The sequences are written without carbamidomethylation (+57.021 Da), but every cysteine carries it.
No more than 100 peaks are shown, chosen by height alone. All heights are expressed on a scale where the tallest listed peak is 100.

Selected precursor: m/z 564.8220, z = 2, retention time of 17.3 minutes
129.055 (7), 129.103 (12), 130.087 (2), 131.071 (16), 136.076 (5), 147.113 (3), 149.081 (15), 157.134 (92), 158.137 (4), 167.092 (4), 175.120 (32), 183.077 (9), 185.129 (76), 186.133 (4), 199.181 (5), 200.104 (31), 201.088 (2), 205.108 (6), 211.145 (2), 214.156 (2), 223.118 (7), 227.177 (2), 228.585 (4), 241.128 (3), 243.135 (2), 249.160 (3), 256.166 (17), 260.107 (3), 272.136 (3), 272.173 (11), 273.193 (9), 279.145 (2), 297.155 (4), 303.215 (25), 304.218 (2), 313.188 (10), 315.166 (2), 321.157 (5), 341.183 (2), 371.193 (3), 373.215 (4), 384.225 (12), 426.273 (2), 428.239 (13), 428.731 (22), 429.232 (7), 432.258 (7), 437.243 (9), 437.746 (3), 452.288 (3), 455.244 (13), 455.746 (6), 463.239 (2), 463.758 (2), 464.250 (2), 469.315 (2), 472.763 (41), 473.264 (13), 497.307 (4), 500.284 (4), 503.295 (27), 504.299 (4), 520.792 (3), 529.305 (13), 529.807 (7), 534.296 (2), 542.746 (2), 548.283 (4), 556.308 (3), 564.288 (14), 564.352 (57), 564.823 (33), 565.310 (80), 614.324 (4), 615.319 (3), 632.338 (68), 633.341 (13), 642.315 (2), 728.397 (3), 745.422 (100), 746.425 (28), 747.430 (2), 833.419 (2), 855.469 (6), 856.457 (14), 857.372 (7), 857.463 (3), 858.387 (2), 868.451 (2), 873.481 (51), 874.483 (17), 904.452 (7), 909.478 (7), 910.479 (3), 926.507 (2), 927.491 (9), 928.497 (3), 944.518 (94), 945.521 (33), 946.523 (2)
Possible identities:
#1 ALAQLEAEKR (confidence 99%)
Modifications: none
Mass error: -0.4 ppm
Explained intensity: 73%
Backbone bonds with an ion: 9 of 9
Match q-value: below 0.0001
Protein match: Rootletin (CROCC, Q5TZA2)
Protein's organism: Homo sapiens
Measured neutral mass: 1127.629 Da
Identified fragments: 157.134 (a2); 158.137 (a2 M+1); 175.120 (y1); 183.077 (int EA-H2O); 185.129 (b2); 186.133 (b2 M+1); 200.104 (int AQ); 201.088 (int EA); 243.135 (int LE); 256.166 (b3); 303.215 (y2); 304.218 (y2 M+1); 313.188 (int LAQ); 371.193 (int QLE); 373.215 (y6++); 384.225 (b4); 426.273 (int LAQL); 428.239 (y7-H2O++); 428.731 (y7-NH3++); 429.232 (y7-NH3++ M+1); 432.258 (y3); 437.243 (y7++); 437.746 (y7++ M+1); 463.758 (y8-H2O++); 464.250 (y8-NH3++); 469.315 (a5); 472.763 (y8++); 473.264 (y8++ M+1); 497.307 (b5); 503.295 (y4); 504.299 (y4 M+1); 520.792 (y9-NH3++); 529.305 (y9++); 529.807 (y9++ M+1); 556.308 (p-NH3++); 564.823 (p++); 614.324 (y5-H2O); 632.338 (y5); 633.341 (y5 M+1); 728.397 (y6-NH3); 745.422 (y6); 746.425 (y6 M+1); 747.430 (y6 M+2); 855.469 (y7-H2O); 856.457 (y7-NH3); 857.463 (y7-NH3 M+1); 873.481 (y7); 874.483 (y7 M+1); 926.507 (y8-H2O); 927.491 (y8-NH3); 928.497 (y8-NH3 M+1); 944.518 (y8); 945.521 (y8 M+1); 946.523 (y8 M+2)

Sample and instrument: This sample is of Homo sapiens origin. Conditions of this sample: material: stress granule immunoprecipitate; genotype: FUS wild type; treatment: anti-GFP pull-down (GFP-G3BP1); stress: sodium arsenite 0.5 mM. The proteins underwent trypsin digestion. The instrument was Orbitrap Exploris 480, and the fragmentation method was HCD.